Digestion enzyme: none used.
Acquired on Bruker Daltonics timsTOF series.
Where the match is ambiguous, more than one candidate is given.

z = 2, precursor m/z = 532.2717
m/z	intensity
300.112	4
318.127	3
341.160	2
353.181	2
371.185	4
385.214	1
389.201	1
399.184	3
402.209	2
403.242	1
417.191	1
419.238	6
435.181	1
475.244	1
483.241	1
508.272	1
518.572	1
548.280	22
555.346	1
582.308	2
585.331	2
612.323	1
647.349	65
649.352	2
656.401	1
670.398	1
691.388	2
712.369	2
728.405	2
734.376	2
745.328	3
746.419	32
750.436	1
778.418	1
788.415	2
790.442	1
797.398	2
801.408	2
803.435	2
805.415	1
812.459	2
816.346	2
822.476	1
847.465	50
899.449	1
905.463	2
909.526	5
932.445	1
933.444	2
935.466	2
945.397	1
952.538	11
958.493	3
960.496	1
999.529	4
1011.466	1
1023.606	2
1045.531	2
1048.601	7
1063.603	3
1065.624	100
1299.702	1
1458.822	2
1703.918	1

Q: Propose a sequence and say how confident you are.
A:
  SETVVERML [confident]

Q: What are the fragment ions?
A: y3 419.238 | y4 548.280 | y5 647.349 | y6 746.419 | y7 847.465 | b3 318.127 | b4 417.191 | b7 801.408 | b8 932.445 | y3-NH3 402.209 | y6-H2O 728.405 | y8-H2O 958.493 | b3-H2O 300.112 | b4-H2O 399.184 | a4 389.201 | int. VER 385.214

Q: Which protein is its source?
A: Plexin-B2 (PLXNB2, O15031), residues 1393 to 1401.

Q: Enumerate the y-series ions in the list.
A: y3, y4, y5, y6 and y7.

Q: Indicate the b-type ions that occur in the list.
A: b3, b4, b7 and b8.

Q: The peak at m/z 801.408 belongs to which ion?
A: At m/z 801.408: b7, corresponding to the first 7 residues (SETVVER), charge 1+.